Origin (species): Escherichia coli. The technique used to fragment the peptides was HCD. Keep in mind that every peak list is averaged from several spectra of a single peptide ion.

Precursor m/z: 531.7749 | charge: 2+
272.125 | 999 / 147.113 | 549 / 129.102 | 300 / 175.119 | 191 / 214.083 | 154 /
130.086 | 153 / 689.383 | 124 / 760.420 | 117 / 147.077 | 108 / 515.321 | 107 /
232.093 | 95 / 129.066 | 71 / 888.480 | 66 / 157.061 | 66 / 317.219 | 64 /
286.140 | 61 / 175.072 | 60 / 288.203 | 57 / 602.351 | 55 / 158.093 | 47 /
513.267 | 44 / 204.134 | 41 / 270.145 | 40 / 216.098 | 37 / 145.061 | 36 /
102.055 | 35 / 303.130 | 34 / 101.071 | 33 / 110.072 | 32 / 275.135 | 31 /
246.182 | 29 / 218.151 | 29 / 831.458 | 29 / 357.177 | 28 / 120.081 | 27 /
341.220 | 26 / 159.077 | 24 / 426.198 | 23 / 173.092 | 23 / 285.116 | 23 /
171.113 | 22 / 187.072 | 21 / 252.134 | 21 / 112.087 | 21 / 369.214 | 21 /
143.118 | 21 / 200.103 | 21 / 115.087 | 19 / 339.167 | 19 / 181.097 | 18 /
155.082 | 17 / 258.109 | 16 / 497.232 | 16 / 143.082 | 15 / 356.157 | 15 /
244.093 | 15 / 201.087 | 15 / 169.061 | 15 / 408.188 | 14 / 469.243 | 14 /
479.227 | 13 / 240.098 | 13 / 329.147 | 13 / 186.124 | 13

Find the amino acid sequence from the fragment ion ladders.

The neutral mass of the precursor (m/z 531.7749, 2+) is 1061.535 Da.

y series (read from the C-terminus; start 19.018, water plus a proton):
y1 147.113: +128.095 = K
y2 246.182: +99.069 = V
y3 317.219: +71.037 = A
y5 515.321: +198.102 = a gap (could be P + T, in either order)
y6 602.351: +87.030 = S
y7 689.383: +87.032 = S
y8 760.420: +71.037 = A
y9 831.458: +71.038 = A
y10 888.480: +57.022 = G
End of the y ladder to MH+: 174.06 = a gap (could be A + C, or S + S, in either order)

Starting from a proton (1.007), the b series reads from the N-terminus:
b2 175.072: +174.065 = a gap (could be A + C, or S + S, in either order)
b3 232.093: +57.021 = G
b4 303.130: +71.037 = A

What the steps support is <174.065>GAASS<198.102>AVK; they leave the rest open.

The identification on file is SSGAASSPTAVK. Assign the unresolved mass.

174.065 = SS (calculated 174.064)
198.102 = PT (calculated 198.100)
Calculated mass 1061.535 Da; observed 1061.535 Da.

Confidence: 99%
Labelled peaks: 147.11 (y1), 246.18 (y2), 317.22 (y3), 515.32 (y5), 602.35 (y6), 689.38 (y7), 760.42 (y8), 831.46 (y9), 888.48 (y10), 175.07 (b2), 232.09 (b3), 303.13 (b4), 129.10 (y1-H2O), 130.09 (y1-NH3), 157.06 (b2-H2O), 214.08 (b3-H2O), 285.12 (b4-H2O), 356.16 (b5-H2O), 147.08 (a2), 275.14 (a4), 101.07 (int(GA-CO)), 115.09 (int(AA-CO)), 129.07 (int(GA)), 143.08 (int(AA)), 143.12 (int(AV-CO)), 145.06 (int(SG)), 155.08 (int(TA-H2O)), 159.08 (int(AS)), 171.11 (int(AV)), 173.09 (int(TA)), 200.10 (int(GAA)), 216.10 (int(SGA)), 252.13 (int(PTA-H2O)), 270.15 (int(PTA)), 272.13 (int(SSP)), 286.14 (int(SPT)), 357.18 (int(SPTA)), 369.21 (int(PTAV))